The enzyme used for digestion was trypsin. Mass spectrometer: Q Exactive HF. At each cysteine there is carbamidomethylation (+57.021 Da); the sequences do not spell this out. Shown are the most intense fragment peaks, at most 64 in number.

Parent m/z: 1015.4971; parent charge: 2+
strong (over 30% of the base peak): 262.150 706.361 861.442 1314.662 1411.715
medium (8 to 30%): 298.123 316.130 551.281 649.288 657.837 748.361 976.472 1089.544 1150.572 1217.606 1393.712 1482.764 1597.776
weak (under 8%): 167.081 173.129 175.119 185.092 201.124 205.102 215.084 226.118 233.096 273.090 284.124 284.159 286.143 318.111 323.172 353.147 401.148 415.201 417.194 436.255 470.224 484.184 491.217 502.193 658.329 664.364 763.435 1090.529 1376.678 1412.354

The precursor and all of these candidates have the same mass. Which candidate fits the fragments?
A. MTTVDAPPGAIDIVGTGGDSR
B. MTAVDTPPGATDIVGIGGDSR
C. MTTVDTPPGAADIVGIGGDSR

MTTVDAPPGAIDIVGTGGDSR, labeled A.

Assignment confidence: high
Peak identities: {"internal TV-CO": 173.129, "y1": 175.119, "internal TV": 201.124, "a2": 205.102, "b2-H2O": 215.084, "internal PGA": 226.118, "b2": 233.096, "y2": 262.150, "internal DAP": 284.124, "b3-H2O": 316.130, "internal APPG": 323.172, "b4-H2O": 415.201, "internal TTVD": 417.194, "internal PPGAI": 436.255, "y5": 491.217, "internal PPGAID": 551.281, "y7": 649.288, "y14++": 657.837, "y15++": 706.361, "y8": 748.361, "y9": 861.442, "y10": 976.472, "y11": 1089.544, "y13": 1217.606, "y14": 1314.662, "y15-H2O": 1393.712, "y15": 1411.715, "y16": 1482.764, "y17": 1597.776}